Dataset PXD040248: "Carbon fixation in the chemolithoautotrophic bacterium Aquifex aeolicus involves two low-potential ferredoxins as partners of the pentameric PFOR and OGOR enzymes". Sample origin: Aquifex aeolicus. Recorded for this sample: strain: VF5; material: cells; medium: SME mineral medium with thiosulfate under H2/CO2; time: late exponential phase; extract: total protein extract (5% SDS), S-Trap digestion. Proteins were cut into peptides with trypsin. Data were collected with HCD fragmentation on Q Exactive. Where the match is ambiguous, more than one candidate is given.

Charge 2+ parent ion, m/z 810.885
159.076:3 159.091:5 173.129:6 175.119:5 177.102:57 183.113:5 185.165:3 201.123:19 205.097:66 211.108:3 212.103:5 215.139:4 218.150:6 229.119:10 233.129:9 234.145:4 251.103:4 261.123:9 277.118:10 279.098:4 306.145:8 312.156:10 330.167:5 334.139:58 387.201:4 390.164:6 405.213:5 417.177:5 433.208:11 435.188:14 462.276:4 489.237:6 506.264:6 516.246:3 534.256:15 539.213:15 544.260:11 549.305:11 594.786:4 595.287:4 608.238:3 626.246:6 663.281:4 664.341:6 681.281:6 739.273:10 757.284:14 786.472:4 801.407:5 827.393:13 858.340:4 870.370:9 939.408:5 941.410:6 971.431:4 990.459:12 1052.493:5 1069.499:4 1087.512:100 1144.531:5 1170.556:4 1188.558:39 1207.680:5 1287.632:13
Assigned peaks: y2 +AK at 218.150 | y4 +MI at 462.276 | y5 +S at 549.305 | y7 +YD at 827.393 | y8 +Y at 990.459 | y9 +P at 1087.512 | y9^2 at 544.260 | y10 +T at 1188.558 | y10^2 at 594.786 | y11 +V at 1287.632 | b2 +GF at 205.097 | b3 +E at 334.139 | b4 +V at 433.208 | b5 +T at 534.256 | y2-17 at 201.123 | y9-18 at 1069.499 | y10-18 at 1170.556 | b5-18 at 516.246 | a2 at 177.102 | a3 at 306.145 | a4 at 405.213 | a5 at 506.264 | int EV-18 at 211.108 | int EV at 229.119 | int PY-28 at 233.129 | int YD-28 at 251.103 | int PY at 261.123 | int FE at 277.118 | int YD at 279.098 | int EVT-18 at 312.156 | int EVT at 330.167 | int PYYD at 539.213 | int PYYDS at 626.246 | int PYYDSM at 757.284 | y10^2+i at 595.287
Likeliest peptide: GFEVTPYYDSMIAK
P(correct): 0.99
Mods: none | Share of listed intensity explained: 78% | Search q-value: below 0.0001 | Source protein: Pyruvate carboxylase n-terminal domain (pycB, O67483) | Location: 374-387 | Observed mass: 1619.755 Da | Stretches of unproven order: G1-F2, Y8-D9, M11-I12, A13-K14